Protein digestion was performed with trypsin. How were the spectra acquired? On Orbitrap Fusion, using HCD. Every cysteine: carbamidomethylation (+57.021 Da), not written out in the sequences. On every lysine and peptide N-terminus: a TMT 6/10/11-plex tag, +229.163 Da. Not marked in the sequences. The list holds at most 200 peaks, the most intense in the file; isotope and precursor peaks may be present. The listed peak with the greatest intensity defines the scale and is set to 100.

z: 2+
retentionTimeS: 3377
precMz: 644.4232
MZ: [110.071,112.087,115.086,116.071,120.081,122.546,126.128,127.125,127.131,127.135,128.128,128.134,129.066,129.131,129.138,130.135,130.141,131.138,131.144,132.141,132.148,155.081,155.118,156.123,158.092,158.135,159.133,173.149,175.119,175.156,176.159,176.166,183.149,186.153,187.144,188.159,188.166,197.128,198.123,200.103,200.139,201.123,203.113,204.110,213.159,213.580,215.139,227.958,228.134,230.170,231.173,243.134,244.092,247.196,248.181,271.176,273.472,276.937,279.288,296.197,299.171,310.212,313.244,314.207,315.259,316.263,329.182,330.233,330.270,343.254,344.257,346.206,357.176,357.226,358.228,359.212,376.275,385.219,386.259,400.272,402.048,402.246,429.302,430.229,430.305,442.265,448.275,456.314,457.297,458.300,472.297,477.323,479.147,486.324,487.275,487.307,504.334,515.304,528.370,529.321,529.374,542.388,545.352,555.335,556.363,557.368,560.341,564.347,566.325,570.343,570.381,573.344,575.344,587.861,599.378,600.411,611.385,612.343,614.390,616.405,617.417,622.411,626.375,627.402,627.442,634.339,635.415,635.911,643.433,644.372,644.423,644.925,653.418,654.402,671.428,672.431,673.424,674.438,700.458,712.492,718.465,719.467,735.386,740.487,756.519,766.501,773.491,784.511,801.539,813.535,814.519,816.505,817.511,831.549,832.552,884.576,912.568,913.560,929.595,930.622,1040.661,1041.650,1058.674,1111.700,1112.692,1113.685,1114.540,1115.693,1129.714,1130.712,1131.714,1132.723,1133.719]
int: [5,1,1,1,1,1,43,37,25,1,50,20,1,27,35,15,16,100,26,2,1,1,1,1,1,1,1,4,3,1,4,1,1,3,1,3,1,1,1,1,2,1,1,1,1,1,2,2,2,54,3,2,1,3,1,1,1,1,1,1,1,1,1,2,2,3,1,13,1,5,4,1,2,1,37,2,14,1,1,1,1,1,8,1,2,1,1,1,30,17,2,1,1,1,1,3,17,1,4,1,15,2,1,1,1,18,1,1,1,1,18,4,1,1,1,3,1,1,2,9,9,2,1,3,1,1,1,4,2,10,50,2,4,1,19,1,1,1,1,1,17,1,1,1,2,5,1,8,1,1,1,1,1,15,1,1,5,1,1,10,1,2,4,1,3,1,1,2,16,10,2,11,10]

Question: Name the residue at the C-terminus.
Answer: Lysine, K.

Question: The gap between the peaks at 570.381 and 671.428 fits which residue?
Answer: It works out to 101.047, which fits threonine (T) (residue mass 101.048).

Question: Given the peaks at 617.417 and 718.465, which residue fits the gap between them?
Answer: Gap 101.048: threonine (T), residue mass 101.048.

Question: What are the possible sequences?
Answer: QVLTIQK (confidence 99%)

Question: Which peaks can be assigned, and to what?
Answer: 126.128 (tag reporter), 127.125 (tag reporter), 127.131 (tag reporter), 127.135 (tag reporter), 128.128 (tag reporter), 128.134 (tag reporter), 129.131 (tag reporter), 129.138 (tag reporter), 130.135 (tag reporter), 130.141 (tag reporter), 131.138 (tag reporter), 131.144 (tag reporter), 132.141 (tag reporter iso1), 132.148 (tag reporter iso1), 187.144 (internal LT-CO), 197.128 (internal LT-H2O), 213.159 (internal VL), 215.139 (internal LT), 230.170 (intact tag), 231.173 (intact tag iso1), 296.197 (internal VLT-H2O), 314.207 (internal VLT), 330.233 (a1), 358.228 (b1), 376.275 (y1), 429.302 (a2), 430.305 (a2 iso1), 457.297 (b2), 458.300 (b2 iso1), 486.324 (y2-H2O), 487.307 (y2-NH3), 504.334 (y2), 542.388 (a3), 570.381 (b3), 617.417 (y3), 635.415 (precursor-H2O 2+), 635.911 (precursor-NH3 2+), 643.433 (a4), 644.423 (precursor 2+), 644.925 (precursor 2+ iso1), 653.418 (b4-H2O), 654.402 (b4-NH3), 671.428 (b4), 672.431 (b4 iso1), 700.458 (y4-H2O), 718.465 (y4), 719.467 (y4 iso1), 756.519 (a5), 766.501 (b5-H2O), 784.511 (b5), 813.535 (y5-H2O), 814.519 (y5-NH3), 831.549 (y5), 832.552 (y5 iso1), 884.576 (a6), 912.568 (b6), 930.622 (y6)

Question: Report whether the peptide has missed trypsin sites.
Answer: No missed sites.